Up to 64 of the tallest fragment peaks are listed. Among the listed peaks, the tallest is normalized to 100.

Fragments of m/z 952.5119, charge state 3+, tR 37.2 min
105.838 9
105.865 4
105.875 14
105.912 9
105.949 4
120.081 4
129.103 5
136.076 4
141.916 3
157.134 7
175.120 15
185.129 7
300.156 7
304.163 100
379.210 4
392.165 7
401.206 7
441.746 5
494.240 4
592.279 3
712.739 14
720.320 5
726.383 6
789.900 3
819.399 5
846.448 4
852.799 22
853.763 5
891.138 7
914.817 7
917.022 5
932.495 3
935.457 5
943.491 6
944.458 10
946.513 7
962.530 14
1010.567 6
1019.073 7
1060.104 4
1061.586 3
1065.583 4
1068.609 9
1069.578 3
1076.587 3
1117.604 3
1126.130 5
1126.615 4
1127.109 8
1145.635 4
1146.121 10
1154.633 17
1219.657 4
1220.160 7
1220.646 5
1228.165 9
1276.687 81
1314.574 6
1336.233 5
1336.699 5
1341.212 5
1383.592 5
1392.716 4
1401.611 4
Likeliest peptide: IADTFGDVLPIGVIYRNERPPLDER - very high
Mods: none
Formula: C128H203N35O39
Calculated mass: 2854.4977 Da
Precursor error: +5.6 ppm
Matched intensity: 70%
Backbone bonds with an ion: 13 of 24
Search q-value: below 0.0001
Precursor neutral mass: 2854.514 Da
Residues the ladder does not order: P10-E18, P20-D23
Fragment ions: 120.081 [F immonium], 136.076 [Y immonium], 157.134 [a2], 175.120 [y1], 185.129 [b2], 300.156 [b3], 304.163 [y2], 401.206 [b4], 441.746 [y7++], 720.320 [b7], 726.383 [y6], 819.399 [b8], 852.799 [y22+++], 891.138 [y23+++], 914.817 [y24+++], 946.513 [prec-H2O+++], 962.530 [y16++], 1010.567 [y17-NH3++], 1019.073 [y17++], 1060.104 [y18-NH3++], 1065.583 [b19++], 1068.609 [y18++], 1117.604 [y19-NH3++], 1126.130 [y19++], 1145.635 [y20-H2O++], 1146.121 [y20-NH3++], 1154.633 [y20++], 1219.657 [y21-NH3++], 1220.160 [y21-NH3++ isotope], 1228.165 [y21++], 1276.687 [b23++], 1341.212 [b24++]

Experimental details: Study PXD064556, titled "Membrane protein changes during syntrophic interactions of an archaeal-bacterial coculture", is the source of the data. Species listed for the study: Nitratidesulfovibrio vulgaris str. Hildenborough and Methanococcus maripaludis S2. Sample conditions: material: whole cells; medium: CCMA medium, anaerobic, 37 °C; time: stationary phase. The protein sample was treated with trypsin for digestion. The fragmentation method was HCD, and the measurements were made on Orbitrap Exploris 480.